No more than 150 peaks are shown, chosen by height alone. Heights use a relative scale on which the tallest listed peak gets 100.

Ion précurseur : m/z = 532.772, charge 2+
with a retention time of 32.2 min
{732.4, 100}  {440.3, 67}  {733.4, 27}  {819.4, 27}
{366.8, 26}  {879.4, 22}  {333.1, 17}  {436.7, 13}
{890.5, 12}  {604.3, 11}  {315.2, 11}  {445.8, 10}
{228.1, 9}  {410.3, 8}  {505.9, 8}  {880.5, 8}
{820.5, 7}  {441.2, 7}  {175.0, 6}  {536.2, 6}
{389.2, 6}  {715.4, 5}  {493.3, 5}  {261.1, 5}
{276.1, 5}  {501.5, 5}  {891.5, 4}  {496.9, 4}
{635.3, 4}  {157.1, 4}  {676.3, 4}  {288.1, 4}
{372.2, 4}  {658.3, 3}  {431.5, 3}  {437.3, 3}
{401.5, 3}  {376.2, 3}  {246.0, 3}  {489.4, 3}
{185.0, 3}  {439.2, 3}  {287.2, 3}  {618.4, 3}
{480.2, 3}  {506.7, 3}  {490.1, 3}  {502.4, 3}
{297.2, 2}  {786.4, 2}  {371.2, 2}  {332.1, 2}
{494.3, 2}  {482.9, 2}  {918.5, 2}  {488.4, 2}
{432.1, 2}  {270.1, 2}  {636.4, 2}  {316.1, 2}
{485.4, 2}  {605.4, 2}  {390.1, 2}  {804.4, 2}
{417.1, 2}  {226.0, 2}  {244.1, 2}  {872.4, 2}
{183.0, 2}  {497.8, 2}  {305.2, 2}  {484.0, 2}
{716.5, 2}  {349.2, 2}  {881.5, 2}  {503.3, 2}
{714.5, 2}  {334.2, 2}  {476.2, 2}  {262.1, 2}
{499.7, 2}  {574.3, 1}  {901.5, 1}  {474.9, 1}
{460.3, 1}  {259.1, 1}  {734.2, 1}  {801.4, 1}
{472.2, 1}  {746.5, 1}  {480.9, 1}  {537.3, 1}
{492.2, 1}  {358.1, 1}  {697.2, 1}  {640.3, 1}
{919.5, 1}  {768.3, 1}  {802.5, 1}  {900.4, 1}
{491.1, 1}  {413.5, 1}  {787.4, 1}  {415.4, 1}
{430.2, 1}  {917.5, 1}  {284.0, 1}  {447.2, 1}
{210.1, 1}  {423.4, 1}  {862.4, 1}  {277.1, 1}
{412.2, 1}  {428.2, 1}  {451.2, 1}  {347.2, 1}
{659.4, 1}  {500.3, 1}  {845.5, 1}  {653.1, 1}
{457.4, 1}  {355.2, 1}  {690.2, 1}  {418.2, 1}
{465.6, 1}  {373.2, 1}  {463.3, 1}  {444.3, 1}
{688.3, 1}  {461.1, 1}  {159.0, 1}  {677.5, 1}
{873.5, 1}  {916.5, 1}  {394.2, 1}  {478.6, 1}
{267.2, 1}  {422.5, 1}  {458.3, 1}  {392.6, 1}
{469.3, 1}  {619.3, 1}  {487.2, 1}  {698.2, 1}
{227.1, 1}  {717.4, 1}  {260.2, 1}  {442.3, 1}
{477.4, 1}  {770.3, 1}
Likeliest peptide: SSASPVFQNK (confidence 99%)
Monoisotopic mass: 1063.5298 Da | Backbone bonds with an ion: 8 of 9 | Specificity: one end was not made by the enzyme
Fragment matches:
261.1	y(2) +NK
389.2	y(3) +Q
536.2	y(4) +F
635.3	y(5) +V
732.4	y(6) +P
366.8	y(6)++
819.4	y(7) +S
410.3	y(7)++
890.5	y(8) +A
445.8	y(8)++
175.0	b(2) +SS
246.0	b(3) +A
333.1	b(4) +S
676.3	b(7) +PVF
918.5	b(9) +QN
371.2	y(3)-H2O
372.2	y(3)-NH3
618.4	y(5)-NH3
715.4	y(6)-NH3
436.7	y(8)-H2O++
157.1	b(2)-H2O
228.1	b(3)-H2O
315.2	b(4)-H2O
658.3	b(7)-H2O
786.4	b(8)-H2O
373.2	y(3)-NH3 iso1
390.1	y(3) iso1
537.3	y(4) iso1
619.3	y(5)-NH3 iso1
636.4	y(5) iso1
659.4	b(7)-H2O iso1
677.5	b(7) iso1
716.5	y(6)-NH3 iso1
733.4	y(6) iso1
787.4	b(8)-H2O iso1
820.5	y(7) iso1
891.5	y(8) iso1
919.5	b(9) iso1

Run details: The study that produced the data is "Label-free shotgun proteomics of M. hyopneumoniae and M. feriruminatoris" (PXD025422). Organisms in this study: Mesomycoplasma hyopneumoniae 232 and Mycoplasma feriruminatoris. The sample: strain: 232; material: cells; medium: Hayflick medium without glucose with 0.5% sodium pyruvate; time: 48 h growth. The digestion used trypsin. Instrument and fragmentation method: LTQ Orbitrap Velos, CID. The fragment scans are low resolution (about ±0.5 m/z).